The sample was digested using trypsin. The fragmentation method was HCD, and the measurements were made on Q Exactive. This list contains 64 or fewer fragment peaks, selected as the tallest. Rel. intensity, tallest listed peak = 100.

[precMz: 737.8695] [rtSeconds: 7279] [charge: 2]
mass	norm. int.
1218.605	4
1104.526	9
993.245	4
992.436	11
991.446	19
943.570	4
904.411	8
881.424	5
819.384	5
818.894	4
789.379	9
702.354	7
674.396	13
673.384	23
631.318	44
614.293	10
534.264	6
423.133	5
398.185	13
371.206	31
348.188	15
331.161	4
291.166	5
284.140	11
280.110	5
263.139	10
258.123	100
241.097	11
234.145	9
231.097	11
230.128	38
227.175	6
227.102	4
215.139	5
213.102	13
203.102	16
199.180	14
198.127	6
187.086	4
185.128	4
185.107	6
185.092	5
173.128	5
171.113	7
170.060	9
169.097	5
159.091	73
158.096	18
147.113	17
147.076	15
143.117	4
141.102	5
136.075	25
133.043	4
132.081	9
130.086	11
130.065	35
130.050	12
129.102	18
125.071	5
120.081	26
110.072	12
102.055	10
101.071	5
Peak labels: [(129.10, "y1-H2O"), (130.09, "y1-NH3"), (141.10, "internal AP-CO"), (147.11, "y1"), (159.09, "immonium W"), (169.10, "internal AP"), (185.13, "internal AL"), (199.18, "internal LL-CO"), (227.18, "internal LL"), (230.13, "a2"), (234.15, "y2"), (258.12, "b2"), (284.14, "internal PW"), (331.16, "y3-NH3"), (348.19, "y3"), (371.21, "b3"), (534.26, "y4"), (614.29, "y5-NH3"), (631.32, "y5"), (702.35, "y6"), (789.38, "y7"), (904.41, "y8"), (991.45, "y9"), (1104.53, "y10")]
First choice: WALLSDSAPWNSK
ID confidence: 99%
Precursor error: -0.5 ppm | Intensity explained: 55% | Bonds covered: 11 of 12 | Order not fixed by the main ion series: W1-A2